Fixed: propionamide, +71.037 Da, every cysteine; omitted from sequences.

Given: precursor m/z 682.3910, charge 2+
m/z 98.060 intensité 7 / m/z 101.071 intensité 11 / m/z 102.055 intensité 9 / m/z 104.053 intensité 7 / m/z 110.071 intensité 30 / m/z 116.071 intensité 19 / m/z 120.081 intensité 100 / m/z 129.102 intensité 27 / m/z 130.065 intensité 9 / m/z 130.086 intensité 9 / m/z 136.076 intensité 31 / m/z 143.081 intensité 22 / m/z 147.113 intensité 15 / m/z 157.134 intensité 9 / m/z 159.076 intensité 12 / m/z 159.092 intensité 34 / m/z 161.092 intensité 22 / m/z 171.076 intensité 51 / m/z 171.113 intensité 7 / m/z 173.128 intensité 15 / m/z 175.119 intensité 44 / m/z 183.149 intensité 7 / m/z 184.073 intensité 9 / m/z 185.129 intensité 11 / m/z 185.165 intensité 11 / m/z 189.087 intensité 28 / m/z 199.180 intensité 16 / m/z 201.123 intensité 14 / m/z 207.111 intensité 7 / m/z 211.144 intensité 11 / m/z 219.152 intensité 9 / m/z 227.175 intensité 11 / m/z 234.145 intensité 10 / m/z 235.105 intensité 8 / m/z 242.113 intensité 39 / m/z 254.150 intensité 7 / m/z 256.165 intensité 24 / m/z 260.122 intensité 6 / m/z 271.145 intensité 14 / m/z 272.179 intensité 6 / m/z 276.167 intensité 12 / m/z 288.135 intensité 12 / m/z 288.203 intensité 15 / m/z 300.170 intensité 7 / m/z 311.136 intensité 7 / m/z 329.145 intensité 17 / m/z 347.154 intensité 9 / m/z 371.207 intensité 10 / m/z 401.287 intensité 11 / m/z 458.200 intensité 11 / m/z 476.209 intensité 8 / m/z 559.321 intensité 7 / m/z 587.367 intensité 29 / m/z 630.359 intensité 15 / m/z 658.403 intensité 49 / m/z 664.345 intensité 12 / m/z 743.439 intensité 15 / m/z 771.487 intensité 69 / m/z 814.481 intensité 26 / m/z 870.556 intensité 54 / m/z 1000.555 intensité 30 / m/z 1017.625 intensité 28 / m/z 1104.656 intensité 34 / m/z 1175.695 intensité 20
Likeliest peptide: STASFVLAWLLR
Confidence: 0.99
Other possibilities: none found
Modifications: none | Formula: C65H102N16O16 | Share of listed intensity explained: 61% | Bond coverage: 10 of 11 | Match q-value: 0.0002 | Source protein: Lipopolysaccharide-responsive and beige-like anchor protein (LRBA, P50851) | Protein's organism: Homo sapiens | Neutral mass: 1362.767 Da | Termini: one end was not made by the enzyme | Residues the ladder does not order: S1-T2
Fragment assignments:
m/z 98.060 intensité 7 <?> / m/z 101.071 intensité 11 <?> / m/z 102.055 intensité 9 <?> / m/z 104.053 intensité 7 <?> / m/z 110.071 intensité 30 <?> / m/z 116.071 intensité 19 <?> / m/z 120.081 intensité 100 <immonium F> / m/z 129.102 intensité 27 <?> / m/z 130.065 intensité 9 <?> / m/z 130.086 intensité 9 <?> / m/z 136.076 intensité 31 <?> / m/z 143.081 intensité 22 <?> / m/z 147.113 intensité 15 <?> / m/z 157.134 intensité 9 <int(LA-28)> / m/z 159.076 intensité 12 <int(AS)> / m/z 159.092 intensité 34 <immonium W> / m/z 161.092 intensité 22 <a2> / m/z 171.076 intensité 51 <b2-18> / m/z 171.113 intensité 7 <?> / m/z 173.128 intensité 15 <?> / m/z 175.119 intensité 44 <y1> / m/z 183.149 intensité 7 <?> / m/z 184.073 intensité 9 <?> / m/z 185.129 intensité 11 <int(LA)> / m/z 185.165 intensité 11 <?> / m/z 189.087 intensité 28 <b2> / m/z 199.180 intensité 16 <int(LL-28)> / m/z 201.123 intensité 14 <?> / m/z 207.111 intensité 7 <?> / m/z 211.144 intensité 11 <?> / m/z 219.152 intensité 9 <?> / m/z 227.175 intensité 11 <int(LL)> / m/z 234.145 intensité 10 <?> / m/z 235.105 intensité 8 <?> / m/z 242.113 intensité 39 <b3-18> / m/z 254.150 intensité 7 <?> / m/z 256.165 intensité 24 <?> / m/z 260.122 intensité 6 <b3> / m/z 271.145 intensité 14 <?> / m/z 272.179 intensité 6 <?> / m/z 276.167 intensité 12 <?> / m/z 288.135 intensité 12 <?> / m/z 288.203 intensité 15 <y2> / m/z 300.170 intensité 7 <int(WL)> / m/z 311.136 intensité 7 <?> / m/z 329.145 intensité 17 <b4-18> / m/z 347.154 intensité 9 <b4> / m/z 371.207 intensité 10 <int(LAW)> / m/z 401.287 intensité 11 <y3> / m/z 458.200 intensité 11 <?> / m/z 476.209 intensité 8 <b5-18> / m/z 559.321 intensité 7 <?> / m/z 587.367 intensité 29 <y4> / m/z 630.359 intensité 15 <y11-17^2> / m/z 658.403 intensité 49 <y5> / m/z 664.345 intensité 12 <?> / m/z 743.439 intensité 15 <?> / m/z 771.487 intensité 69 <y6> / m/z 814.481 intensité 26 <?> / m/z 870.556 intensité 54 <y7> / m/z 1000.555 intensité 30 <?> / m/z 1017.625 intensité 28 <y8> / m/z 1104.656 intensité 34 <y9> / m/z 1175.695 intensité 20 <y10>

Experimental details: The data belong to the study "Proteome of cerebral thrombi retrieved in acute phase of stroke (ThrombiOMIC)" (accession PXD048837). organism=Homo sapiens. Conditions of this sample: material: cerebral thrombus; clinical group: acute ischemic stroke with large vessel occlusion; treatment: mechanical thrombectomy; extract: gel portion 130-40 kDa, in-gel tryptic digest. Digested with trypsin. For these measurements the instrument was Q Exactive and fragmentation was done by HCD.